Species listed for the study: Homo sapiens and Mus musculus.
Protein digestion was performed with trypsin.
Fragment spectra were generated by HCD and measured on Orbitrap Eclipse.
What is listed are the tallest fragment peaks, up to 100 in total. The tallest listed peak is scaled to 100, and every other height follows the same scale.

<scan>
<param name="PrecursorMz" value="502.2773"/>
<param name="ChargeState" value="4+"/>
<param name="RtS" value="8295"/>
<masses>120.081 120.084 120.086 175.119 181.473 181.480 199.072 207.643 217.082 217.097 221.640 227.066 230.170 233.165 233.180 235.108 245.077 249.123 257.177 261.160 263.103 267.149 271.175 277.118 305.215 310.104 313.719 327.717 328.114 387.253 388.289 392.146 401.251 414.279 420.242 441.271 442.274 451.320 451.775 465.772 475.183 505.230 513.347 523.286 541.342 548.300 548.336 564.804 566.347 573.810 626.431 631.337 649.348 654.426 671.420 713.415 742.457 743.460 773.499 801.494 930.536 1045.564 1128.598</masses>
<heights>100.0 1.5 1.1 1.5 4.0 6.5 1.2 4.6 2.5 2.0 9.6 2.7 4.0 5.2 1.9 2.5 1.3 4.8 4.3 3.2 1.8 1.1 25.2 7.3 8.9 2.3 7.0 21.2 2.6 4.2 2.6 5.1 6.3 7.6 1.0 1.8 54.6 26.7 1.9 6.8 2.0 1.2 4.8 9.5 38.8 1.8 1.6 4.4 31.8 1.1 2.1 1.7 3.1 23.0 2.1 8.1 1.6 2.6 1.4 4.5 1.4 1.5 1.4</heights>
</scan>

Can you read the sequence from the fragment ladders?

The precursor at m/z 502.2773 with charge 4+ has a neutral mass of 2005.080 Da.

y series, C-terminal residue first, counted from water plus a proton (19.018):
y1 451.320: +432.302 = K(+304.21)
y2 566.347: +115.027 = D
y3 713.415: +147.068 = F
MH+ - last y ion: 1292.67 = an unresolved gap

b fragments, read from the N-terminus, starting with one proton (1.007):
b1 442.274: +441.267 = H with the terminal +304.21
b2 541.342: +99.068 = V
b3 654.426: +113.084 = L/I
b4 801.494: +147.068 = F
b5 930.536: +129.042 = E
b6 1045.564: +115.028 = D

Across the two ladders, b 1045.564 to the complement of y 713.415: 248.12 = a gap (could be F + T, in either order)

Reading, N- to C-terminus: [+304.2071]-HVLFED(248.12 Da)FDK[+304.2071] (unresolved stretches are given as masses). Each L may be isoleucine.

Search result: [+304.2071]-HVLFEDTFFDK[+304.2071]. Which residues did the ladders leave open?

TF weighs 248.116, for the gap of 248.12.
Peptide mass: 2005.081 Da (calculated).

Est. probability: 0.99
Peaks accounted for: 120.081: F immonium, 442.274: b1, 541.342: b2, 566.347: y2, 451.320: y1, 271.175: b2^2+, 654.426: b3, 327.717: b3^2+, 221.640: b1^2+, 523.286: b6^2+, 305.215: cleaved tag, 713.415: y3, 414.279: a1, 277.118: int FE, 465.772: b5^2+, 401.251: b4^2+, 233.165: int LF-CO, 392.146: int FED, 249.123: int TF, 513.347: a2, 801.494: b4, 564.804: b7-H2O^2+, 261.160: int LF, 227.066: int ED-H2O, 235.108: int FD-CO, 217.082: int DT, 626.431: a3, 263.103: int FD, 548.336: y2-H2O, 1045.564: b6, 930.536: b5, 773.499: a4, 1128.598: b7-H2O, 245.077: int ED, 505.230: int LFED, 199.072: int DT-H2O, 573.810: b7^2+